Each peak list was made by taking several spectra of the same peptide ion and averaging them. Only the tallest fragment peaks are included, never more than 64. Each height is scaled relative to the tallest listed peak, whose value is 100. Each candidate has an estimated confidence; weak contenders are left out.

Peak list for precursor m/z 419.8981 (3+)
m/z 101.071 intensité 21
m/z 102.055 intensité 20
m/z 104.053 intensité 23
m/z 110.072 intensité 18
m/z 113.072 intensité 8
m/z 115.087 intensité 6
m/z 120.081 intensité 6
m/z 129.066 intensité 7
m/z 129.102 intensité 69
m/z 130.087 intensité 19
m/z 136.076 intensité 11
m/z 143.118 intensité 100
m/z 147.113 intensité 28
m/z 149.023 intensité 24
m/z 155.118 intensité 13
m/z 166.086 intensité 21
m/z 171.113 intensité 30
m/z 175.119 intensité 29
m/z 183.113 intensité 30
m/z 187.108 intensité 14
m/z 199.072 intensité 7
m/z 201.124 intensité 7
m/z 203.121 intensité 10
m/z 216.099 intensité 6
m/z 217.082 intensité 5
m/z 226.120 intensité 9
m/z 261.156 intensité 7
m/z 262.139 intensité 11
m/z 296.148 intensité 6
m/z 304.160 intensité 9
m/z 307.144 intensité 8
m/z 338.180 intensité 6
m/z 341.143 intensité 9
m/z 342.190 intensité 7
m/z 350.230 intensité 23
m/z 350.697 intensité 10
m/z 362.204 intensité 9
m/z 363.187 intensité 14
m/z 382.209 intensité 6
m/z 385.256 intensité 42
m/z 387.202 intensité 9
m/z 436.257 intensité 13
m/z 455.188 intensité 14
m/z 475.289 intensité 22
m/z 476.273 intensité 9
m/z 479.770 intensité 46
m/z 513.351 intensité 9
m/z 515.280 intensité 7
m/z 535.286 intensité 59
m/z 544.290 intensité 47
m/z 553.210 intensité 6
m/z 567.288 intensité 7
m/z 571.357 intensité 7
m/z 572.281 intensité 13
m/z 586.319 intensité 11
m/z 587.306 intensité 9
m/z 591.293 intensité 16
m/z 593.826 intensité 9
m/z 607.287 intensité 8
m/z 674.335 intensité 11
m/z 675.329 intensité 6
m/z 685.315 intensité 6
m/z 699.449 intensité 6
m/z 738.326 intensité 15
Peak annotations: y(1)+ +R = 175.119 | y(3)+ +PL = 385.256 | y(4)+ +K = 513.351 | y(5)+ +K[+58.0055] = 699.449 | y(5)++ = 350.230 | y(7)++ +GD = 436.257 | y(8)++ +S = 479.770 | y(9)++ +E = 544.290 | y(10)++ +V = 593.826 | b(2)+ +AV = 171.113 | y(9)-H2O++ = 535.286 | a(2)+ = 143.118 | imm. E = 102.055
Likeliest peptide: AVESGDK[+58.0055]KPLR
How sure: 0.99
Lower-ranked matches: -
PTMs: carboxymethylation on K7; Formula: C53H92N16O19; Calculated mass: 1256.6725 Da; Explained intensity: 40%; Species: Escherichia coli

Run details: organism=Escherichia coli. Precursor fragmentation: HCD.